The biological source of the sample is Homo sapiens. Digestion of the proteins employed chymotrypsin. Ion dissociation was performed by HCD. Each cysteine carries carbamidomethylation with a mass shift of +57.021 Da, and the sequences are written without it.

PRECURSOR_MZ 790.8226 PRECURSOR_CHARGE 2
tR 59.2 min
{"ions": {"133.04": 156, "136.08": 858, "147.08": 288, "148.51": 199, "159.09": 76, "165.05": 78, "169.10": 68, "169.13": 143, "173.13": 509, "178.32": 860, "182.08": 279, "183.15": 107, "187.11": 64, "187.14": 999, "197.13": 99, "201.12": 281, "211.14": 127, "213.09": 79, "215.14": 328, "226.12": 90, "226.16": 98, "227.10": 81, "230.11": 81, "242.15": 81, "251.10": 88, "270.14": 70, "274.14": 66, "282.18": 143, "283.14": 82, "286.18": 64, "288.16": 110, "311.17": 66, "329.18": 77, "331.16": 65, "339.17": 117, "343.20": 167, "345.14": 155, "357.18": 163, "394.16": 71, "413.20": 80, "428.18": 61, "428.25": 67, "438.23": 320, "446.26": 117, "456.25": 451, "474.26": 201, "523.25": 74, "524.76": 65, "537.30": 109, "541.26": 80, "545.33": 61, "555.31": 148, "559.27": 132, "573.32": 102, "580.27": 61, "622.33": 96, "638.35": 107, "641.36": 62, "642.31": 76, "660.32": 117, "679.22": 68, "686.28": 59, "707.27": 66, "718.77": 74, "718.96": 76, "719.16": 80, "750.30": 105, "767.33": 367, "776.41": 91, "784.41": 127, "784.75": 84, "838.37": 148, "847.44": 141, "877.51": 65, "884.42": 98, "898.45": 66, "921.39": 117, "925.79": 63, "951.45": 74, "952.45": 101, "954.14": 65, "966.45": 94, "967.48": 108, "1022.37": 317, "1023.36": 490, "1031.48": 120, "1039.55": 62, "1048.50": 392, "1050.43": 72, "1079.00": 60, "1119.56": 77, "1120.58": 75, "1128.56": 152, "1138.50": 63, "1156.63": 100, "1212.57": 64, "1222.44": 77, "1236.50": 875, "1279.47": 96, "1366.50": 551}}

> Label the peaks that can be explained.
immonium Y = 136.08 | y1 = 182.08 | a2 = 187.14 | b2-H2O = 197.13 | b2 = 215.14 | y2 = 345.14 | b7-NH3 = 642.31 | b9 = 921.39 | b10 = 1050.43 | y10 = 1222.44 | b12 = 1236.50 | y11 = 1279.47 | y12 = 1366.50

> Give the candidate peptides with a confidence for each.
TISGTQAM(ox)DEADYY (fairly high, 95%)

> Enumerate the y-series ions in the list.
y1, y2, y10, y11 and y12.

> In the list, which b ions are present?
b2, b9, b10 and b12.

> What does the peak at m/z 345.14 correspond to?
Ion: y2. m/z: 345.14. Corresponds to the last 2 residues (YY), charge 1+.

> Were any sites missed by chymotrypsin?
The enzyme failed to cut after Y13, giving a count of 1.